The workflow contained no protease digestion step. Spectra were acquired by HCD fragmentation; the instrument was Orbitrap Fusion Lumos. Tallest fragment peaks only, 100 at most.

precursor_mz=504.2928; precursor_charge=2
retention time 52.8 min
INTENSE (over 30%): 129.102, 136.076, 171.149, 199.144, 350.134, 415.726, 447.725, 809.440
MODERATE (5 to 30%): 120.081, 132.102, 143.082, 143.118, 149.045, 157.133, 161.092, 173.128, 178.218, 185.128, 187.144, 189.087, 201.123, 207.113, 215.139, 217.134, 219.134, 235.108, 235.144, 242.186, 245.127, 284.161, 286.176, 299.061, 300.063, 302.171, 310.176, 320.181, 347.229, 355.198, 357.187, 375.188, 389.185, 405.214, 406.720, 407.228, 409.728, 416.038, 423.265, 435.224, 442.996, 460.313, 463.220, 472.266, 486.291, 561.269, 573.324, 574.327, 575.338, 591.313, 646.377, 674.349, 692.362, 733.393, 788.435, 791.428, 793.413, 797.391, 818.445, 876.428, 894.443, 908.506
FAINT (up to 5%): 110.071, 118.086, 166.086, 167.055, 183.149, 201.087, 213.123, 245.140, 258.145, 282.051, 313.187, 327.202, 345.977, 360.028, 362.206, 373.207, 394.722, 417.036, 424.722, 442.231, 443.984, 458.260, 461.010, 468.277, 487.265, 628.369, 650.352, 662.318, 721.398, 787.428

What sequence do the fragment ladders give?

The precursor at m/z 504.2928, charge 2+, has a neutral mass of 1006.571 Da.

y ions in order from the C-terminus, measured from water plus a proton (19.018):
y1 118.086: +99.068 = V
y2 219.134: +101.048 = T
y3 347.229: +128.095 = K
y4 460.313: +113.084 = L/I
y5 575.338: +115.025 = D
y6 646.377: +71.039 = A
y7 809.440: +163.063 = Y
y8 908.506: +99.066 = V
Taking the last y ion from MH+ leaves 99.07 = V

b ions in order from the N-terminus, measured from a proton (1.007):
b2 199.144: +198.137 = a mass that would fit V + V
b3 362.206: +163.062 = Y

Record: peptide VVYADIKTV, matched; mass 1006.570 Da, calculated. The ladders do not distinguish L from I.

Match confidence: 0.99
Marked peaks: 171.15 = a2 | 809.44 = y7 | 199.14 = b2 | 136.08 = imm Y | 350.13 = YAD internal | 646.38 = y6 | 347.23 = y3 | 463.22 = YADI internal | 575.34 = y5 | 219.13 = y2 | 791.43 = y7-H2O | 460.31 = y4 | 201.12 = y2-H2O | 908.51 = y8 | 458.26 = DIKT internal | 118.09 = y1 | 362.21 = b3 | 628.37 = y6-H2O